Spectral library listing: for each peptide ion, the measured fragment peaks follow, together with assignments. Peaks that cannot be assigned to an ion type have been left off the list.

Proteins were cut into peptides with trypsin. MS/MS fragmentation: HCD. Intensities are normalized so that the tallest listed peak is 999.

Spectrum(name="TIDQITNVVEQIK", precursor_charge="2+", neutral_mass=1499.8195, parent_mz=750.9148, peaks={147.112: (176, "y1+"), 187.144: (999, "a2+"), 197.128: (145, "b2-H2O+"), 201.123: (128, "internal-ID-CO"), 215.139: (440, "b2+"), 216.098: (54, "internal-TN"), 229.118: (67, "internal-ID"), 244.092: (285, "internal-DQ"), 260.197: (38, "y2+"), 315.167: (39, "internal-TNV"), 330.166: (116, "b3+"), 357.177: (142, "internal-IDQ"), 388.256: (64, "y3+"), 458.226: (146, "b4+"), 517.299: (215, "y4+"), 616.365: (255, "y5+"), 715.436: (69, "y6+"), 829.480: (226, "y7+"), 930.528: (468, "y8+"), 1043.605: (134, "y9+"), 1171.662: (65, "y10+"), 1286.703: (220, "y11+")})
Chance of being right: 99%

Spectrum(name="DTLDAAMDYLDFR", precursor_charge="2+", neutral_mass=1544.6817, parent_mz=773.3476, peaks={159.076: (22, "internal-DA-CO"), 175.119: (144, "y1+"), 187.071: (73, "internal-DA"), 187.144: (77, "internal-TL-CO"), 189.087: (280, "a2+"), 197.128: (30, "internal-TL-H2O"), 199.071: (134, "b2-H2O+"), 201.123: (231, "internal-LD-CO"), 215.139: (62, "internal-TL"), 217.082: (394, "b2+"), 229.118: (598, "internal-LD"), 249.160: (23, "internal-YL-CO"), 258.108: (63, "internal-DAA"), 277.156: (18, "internal-YL"), 300.155: (73, "internal-LDA"), 305.161: (69, "y2-NH3+"), 312.155: (298, "b3-H2O+"), 318.112: (18, "internal-AMD"), 322.187: (999, "y2+"), 330.167: (93, "b3+"), 389.150: (28, "internal-DAAM"), 392.181: (18, "internal-DYL"), 420.188: (32, "y3-NH3+"), 427.187: (83, "b4-H2O+"), 437.214: (89, "y3+"), 445.192: (152, "b4+"), 471.209: (63, "y7-H2O++"), 498.215: (43, "b5-H2O+"), 516.231: (82, "b5+"), 550.299: (79, "y4+"), 569.255: (37, "b6-H2O+"), 587.268: (67, "b6+"), 713.361: (479, "y5+"), 828.387: (396, "y6+"), 959.428: (655, "y7+"), 1030.463: (595, "y8+"), 1101.497: (471, "y9+"), 1216.532: (504, "y10+"), 1329.628: (66, "y11+")})
Chance of being right: 99%

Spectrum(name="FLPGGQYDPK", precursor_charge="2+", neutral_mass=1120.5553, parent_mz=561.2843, peaks={147.113: (161, "y1+"), 155.081: (31, "internal-PG"), 186.087: (21, "internal-GQ"), 212.103: (23, "internal-PGG"), 213.086: (16, "internal-DP"), 226.154: (130, "y2-H2O+"), 233.165: (449, "a2+"), 244.165: (942, "y2+"), 261.159: (78, "b2+"), 340.160: (191, "internal-PGGQ"), 359.195: (25, "y3+"), 431.208: (161, "y8++"), 618.250: (999, "internal-PGGQYD"), 707.336: (69, "y6+"), 764.354: (191, "y7+"), 861.410: (478, "y8+")})
Chance of being right: 99%